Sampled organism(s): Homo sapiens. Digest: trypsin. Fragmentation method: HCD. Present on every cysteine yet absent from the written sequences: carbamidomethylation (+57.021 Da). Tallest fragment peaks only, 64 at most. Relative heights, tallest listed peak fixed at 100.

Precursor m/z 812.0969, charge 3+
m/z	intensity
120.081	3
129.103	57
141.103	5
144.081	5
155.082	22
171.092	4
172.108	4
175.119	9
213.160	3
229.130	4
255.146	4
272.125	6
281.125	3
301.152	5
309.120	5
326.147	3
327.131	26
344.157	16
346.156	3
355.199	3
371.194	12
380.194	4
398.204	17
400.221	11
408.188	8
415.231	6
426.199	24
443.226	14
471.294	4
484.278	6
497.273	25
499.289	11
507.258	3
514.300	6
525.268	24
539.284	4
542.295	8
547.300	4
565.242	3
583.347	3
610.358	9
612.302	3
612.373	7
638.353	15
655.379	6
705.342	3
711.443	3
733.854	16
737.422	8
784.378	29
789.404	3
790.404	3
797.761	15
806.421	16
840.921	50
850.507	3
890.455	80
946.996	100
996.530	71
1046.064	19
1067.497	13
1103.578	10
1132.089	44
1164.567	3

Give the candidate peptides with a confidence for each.
(+43.01)-KGDVVIVLTGWRPGSGFTNTMR, 98%

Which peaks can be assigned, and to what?
  120.081 Imm-F
  155.082 int PG
  172.108 b1
  175.119 y1
  213.160 int VI
  229.130 b2
  272.125 int GDV
  326.147 b3-H2O
  327.131 b3-NH3
  344.157 b3
  371.194 int GDVV
  415.231 a4
  426.199 b4-NH3
  443.226 b4
  514.300 a5
  525.268 b5-NH3
  542.295 b5
  612.302 y11^2
  638.353 b6-NH3
  655.379 b6
  705.342 y12^2
  733.854 y13^2
  737.422 b7-NH3
  784.378 y14^2
  806.421 precursor-NH3^3
  840.921 y15^2
  850.507 b8-NH3
  890.455 y16^2
  946.996 y17^2
  996.530 y18^2
  1046.064 y19^2
  1067.497 y10
  1103.578 y20^2
  1132.089 y21^2

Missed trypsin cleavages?
1, namely after K1.